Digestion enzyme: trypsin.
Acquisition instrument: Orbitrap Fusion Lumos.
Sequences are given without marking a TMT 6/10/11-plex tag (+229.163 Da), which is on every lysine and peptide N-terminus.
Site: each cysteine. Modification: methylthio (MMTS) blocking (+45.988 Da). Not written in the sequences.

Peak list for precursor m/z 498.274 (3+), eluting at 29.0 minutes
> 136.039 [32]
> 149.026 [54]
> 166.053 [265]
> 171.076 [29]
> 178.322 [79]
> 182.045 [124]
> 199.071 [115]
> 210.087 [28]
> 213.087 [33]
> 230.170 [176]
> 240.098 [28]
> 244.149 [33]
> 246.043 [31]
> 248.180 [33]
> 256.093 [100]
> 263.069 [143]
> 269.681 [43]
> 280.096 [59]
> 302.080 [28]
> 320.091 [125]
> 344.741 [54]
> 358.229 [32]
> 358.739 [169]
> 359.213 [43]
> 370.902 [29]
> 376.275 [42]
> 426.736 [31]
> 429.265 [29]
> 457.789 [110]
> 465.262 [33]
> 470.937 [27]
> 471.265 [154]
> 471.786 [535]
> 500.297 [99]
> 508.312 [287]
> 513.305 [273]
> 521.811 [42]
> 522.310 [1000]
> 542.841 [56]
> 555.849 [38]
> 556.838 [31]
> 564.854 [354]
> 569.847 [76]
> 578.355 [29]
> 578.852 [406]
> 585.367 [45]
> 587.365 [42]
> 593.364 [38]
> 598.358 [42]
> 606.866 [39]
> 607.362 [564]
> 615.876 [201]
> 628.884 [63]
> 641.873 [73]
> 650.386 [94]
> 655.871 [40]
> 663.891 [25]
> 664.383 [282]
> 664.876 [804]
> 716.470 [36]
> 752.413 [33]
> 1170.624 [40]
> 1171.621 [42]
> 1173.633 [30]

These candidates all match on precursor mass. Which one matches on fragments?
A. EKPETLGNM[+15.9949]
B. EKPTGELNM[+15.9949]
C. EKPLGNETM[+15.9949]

Candidate A. The number of matched b and y ions is 10 for A, 8 for B and 5 for C.

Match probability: 99%
Fragment annotation:
166.053 → y1
280.096 → y2
359.213 → b1
716.470 → b2
358.739 → b2^2
471.786 → b4^2
522.310 → b5^2
578.852 → b6^2
607.362 → b7^2
664.383 → b8^2
263.069 → y2-17
320.091 → y3-17
513.305 → b5-18^2
569.847 → b6-18^2
598.358 → b7-18^2
655.871 → b8-17^2
230.170 → cleaved tag